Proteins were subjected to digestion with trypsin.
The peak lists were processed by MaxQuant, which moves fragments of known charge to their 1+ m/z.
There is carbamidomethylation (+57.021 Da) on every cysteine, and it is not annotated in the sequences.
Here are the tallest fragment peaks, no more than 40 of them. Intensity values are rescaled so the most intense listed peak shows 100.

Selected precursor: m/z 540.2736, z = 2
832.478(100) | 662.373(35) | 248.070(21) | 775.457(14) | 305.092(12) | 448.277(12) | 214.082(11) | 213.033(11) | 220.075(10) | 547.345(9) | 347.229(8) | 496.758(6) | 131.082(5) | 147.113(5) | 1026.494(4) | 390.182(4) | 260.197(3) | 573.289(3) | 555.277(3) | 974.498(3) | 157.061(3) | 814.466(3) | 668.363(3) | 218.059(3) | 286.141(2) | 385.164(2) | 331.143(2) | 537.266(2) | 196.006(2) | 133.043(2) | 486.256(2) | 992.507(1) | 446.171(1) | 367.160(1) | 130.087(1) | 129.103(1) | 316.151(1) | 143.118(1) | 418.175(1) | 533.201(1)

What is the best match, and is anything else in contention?
SCGIDVTSIK
Reliability: near certain
Also possible: nothing close

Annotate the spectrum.
y1-H2O (129.103) | y1-NH3 (130.087) | immonium C(cam) (133.043) | y1 (147.113) | int. CG (218.059) | a2 (220.075) | b2 (248.070) | y2 (260.197) | int. GID (286.141) | b3 (305.092) | int. DVT (316.151) | int. CGI (331.143) | y3 (347.229) | a4 (390.182) | b4 (418.175) | int. CGID (446.171) | y4 (448.277) | y9++ (496.758) | b5 (533.201) | y5 (547.345) | y6 (662.373) | y7 (775.457) | y8-H2O (814.466) | y8 (832.478) | y9-H2O (974.498) | y9 (992.507)

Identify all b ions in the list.
b2, b3, b4 and b5.